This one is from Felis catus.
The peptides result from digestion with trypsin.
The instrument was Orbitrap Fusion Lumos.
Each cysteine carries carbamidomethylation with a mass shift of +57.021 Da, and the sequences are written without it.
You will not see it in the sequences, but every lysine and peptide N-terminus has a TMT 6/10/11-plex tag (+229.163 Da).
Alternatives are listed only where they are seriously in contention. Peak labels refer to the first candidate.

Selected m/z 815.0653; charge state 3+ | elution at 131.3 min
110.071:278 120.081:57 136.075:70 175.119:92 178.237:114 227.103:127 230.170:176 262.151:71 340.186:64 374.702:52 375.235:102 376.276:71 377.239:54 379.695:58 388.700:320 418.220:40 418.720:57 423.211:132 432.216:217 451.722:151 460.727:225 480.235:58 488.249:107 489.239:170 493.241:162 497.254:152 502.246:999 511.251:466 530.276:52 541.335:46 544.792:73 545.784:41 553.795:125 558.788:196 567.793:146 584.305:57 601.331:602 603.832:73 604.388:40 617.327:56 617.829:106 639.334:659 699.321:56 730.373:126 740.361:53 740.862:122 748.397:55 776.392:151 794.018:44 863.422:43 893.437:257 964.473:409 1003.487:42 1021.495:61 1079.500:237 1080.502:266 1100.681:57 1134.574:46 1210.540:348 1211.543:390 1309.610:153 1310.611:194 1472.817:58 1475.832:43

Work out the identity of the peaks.
Imm-H = 110.071 | Imm-F = 120.081 | Imm-Y = 136.075 | y1 = 175.119 | int(EP) = 227.103 | cleaved tag = 230.170 | y2 = 262.151 | int(PEI) = 340.186 | y3 = 375.235 | b1 = 377.239 | b4-18(2+) = 379.695 | b4(2+) = 388.700 | b5-18(2+) = 423.211 | b5(2+) = 432.216 | b6-18(2+) = 451.722 | b6(2+) = 460.727 | b7-18(2+) = 502.246 | b7(2+) = 511.251 | b8-18(2+) = 558.788 | b8(2+) = 567.793 | y5-17 = 584.305 | y5 = 601.331 | b9(2+) = 617.327 | b3 = 639.334 | y6 = 730.373 | b11(2+) = 740.361 | a4 = 748.397 | b4 = 776.392 | b5 = 863.422 | y7 = 893.437 | y8 = 964.473 | b7-18 = 1003.487 | b7 = 1021.495 | y9 = 1079.500 | y9 isotope = 1080.502 | b8 = 1134.574 | y10 = 1210.540 | y10 isotope = 1211.543 | y11 = 1309.610 | y11 isotope = 1310.611

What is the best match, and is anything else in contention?
FFDHSGTLVMDAYEPEISR
Reliability: almost certain, 99%
Also possible: none found